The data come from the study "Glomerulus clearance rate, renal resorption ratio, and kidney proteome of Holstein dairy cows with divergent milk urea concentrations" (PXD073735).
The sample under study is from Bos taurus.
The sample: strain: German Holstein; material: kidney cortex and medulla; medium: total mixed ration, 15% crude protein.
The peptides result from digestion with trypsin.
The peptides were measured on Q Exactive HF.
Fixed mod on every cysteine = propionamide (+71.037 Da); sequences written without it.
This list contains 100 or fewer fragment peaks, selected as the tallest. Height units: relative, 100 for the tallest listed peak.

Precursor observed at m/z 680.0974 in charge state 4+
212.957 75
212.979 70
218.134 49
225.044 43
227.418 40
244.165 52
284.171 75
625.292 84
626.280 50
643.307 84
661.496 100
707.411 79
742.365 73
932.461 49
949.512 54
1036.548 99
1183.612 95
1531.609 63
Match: QTVADQVLVGSYCVFSNQGGLVHPK - fairly confident
PTMs: only the fixed ones | Theoretical neutral mass: 2716.3643 Da | Precursor mass error: -1.4 ppm | Intensity explained: 54% | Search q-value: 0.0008 | Protein: Eukaryotic translation initiation factor 6 (EIF6, Q9TU47) | Protein positions: 140-164 | Species: Bos taurus | Measured neutral mass: 2716.360 Da
What each peak is:
y2 244.165
b6-H2O 625.292
b6-NH3 626.280
b6 643.307
y7 707.411
b7 742.365
y9 949.512
y10 1036.548
y11 1183.612